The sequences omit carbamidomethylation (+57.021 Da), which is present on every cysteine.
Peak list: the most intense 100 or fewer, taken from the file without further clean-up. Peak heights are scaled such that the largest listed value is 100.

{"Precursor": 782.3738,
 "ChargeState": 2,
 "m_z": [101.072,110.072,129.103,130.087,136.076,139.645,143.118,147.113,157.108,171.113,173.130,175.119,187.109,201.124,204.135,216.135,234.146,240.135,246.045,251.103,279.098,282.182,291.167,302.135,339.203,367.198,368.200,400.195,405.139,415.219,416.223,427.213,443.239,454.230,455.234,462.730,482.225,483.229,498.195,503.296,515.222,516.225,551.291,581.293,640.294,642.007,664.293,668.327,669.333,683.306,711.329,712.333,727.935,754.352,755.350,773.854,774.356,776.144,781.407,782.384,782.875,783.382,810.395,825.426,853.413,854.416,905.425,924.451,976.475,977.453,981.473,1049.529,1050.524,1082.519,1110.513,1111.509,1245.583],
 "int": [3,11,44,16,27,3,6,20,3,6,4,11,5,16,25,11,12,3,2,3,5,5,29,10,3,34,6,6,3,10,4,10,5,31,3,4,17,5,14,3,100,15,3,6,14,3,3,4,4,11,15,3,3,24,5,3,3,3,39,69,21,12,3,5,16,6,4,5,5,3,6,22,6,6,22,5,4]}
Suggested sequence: RNEDPAAVAGEYGSK [secure]
Modified residues: none; Molecular formula: C65H102N20O25; Calculated mass: 1562.7325 Da; Precursor mass error: +0.4 ppm; Bond coverage: 11 of 14; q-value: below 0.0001; Protein: Eukaryotic translation initiation factor 3 subunit L (NCU06279, Q7SB62); Species: Neurospora crassa; Stretches of unproven order: R1-E3, P5-A6
Annotated peaks: 129.103 is y1-H2O+ | 130.087 is y1-NH3+ | 136.076 is Y immonium | 143.118 is int. AV-CO | 147.113 is y1+ | 171.113 is int. AV | 216.135 is y2-H2O+ | 234.146 is y2+ | 240.135 is int. PAA | 291.167 is y3+ | 339.203 is int. PAAV | 400.195 is b3+ | 427.213 is b8++ | 454.230 is y4+ | 455.234 is y4+ isotope | 462.730 is b9++ | 498.195 is b4-NH3+ | 515.222 is b4+ | 516.225 is b4+ isotope | 640.294 is y6+ | 683.306 is b6+ | 711.329 is y7+ | 712.333 is y7+ isotope | 754.352 is b7+ | 755.350 is b7+ isotope | 773.854 is prec-NH3++ | 774.356 is prec-NH3++ isotope | 810.395 is y8+ | 825.426 is a8+ | 853.413 is b8+ | 854.416 is b8+ isotope | 924.451 is b9+ | 981.473 is b10+ | 1049.529 is y11+ | 1050.524 is y11+ isotope | 1082.519 is a11+ | 1110.513 is b11+ | 1111.509 is b11+ isotope

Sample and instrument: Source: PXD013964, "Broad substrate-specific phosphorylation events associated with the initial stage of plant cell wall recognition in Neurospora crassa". Source organism: Neurospora crassa. Sample details: strain: FGSC 2489; genotype: wild type; medium: Vogel's salts, pre-grown on 2% sucrose; treatment: cellobiose; dose: 0.5%; time: 2 minute. The proteins underwent trypsin digestion. The data come from Q Exactive.